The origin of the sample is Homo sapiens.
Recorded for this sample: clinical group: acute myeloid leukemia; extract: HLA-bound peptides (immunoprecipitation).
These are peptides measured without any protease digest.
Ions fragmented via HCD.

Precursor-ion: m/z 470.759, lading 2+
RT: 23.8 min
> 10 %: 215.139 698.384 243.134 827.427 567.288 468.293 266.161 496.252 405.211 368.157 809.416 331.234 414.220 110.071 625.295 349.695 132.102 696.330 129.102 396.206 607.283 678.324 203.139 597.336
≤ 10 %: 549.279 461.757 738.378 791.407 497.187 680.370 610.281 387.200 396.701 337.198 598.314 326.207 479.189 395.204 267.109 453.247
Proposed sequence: LETEHKAL (high)
Elemental formula: C41H69N11O14 | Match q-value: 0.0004 | From protein: Dolichyl-diphosphooligosaccharide--protein glycosyltransferase subunit 1 (RPN1, P04843) | Organism: Homo sapiens | Neutral mass: 939.503 Da | Order taken from the database: none
Peaks accounted for: 132.102 y1 | 203.139 y2 | 331.234 y3 | 468.293 y4 | 597.336 y5 | 698.384 y6 | 349.695 y6(2+) | 827.427 y7 | 414.220 y7(2+) | 243.134 b2 | 610.281 b5 | 738.378 b6 | 809.416 b7 | 405.211 b7(2+) | 680.370 y6-H2O | 791.407 b7-H2O | 396.206 b7-H2O(2+) | 396.701 b7-NH3(2+) | 215.139 a2 | 461.757 precursor-H2O(2+) | 266.161 int(HK) | 267.109 int(EH) | 337.198 int(HKA) | 368.157 int(TEH) | 395.204 int(EHK) | 496.252 int(TEHK) | 110.071 imm(H)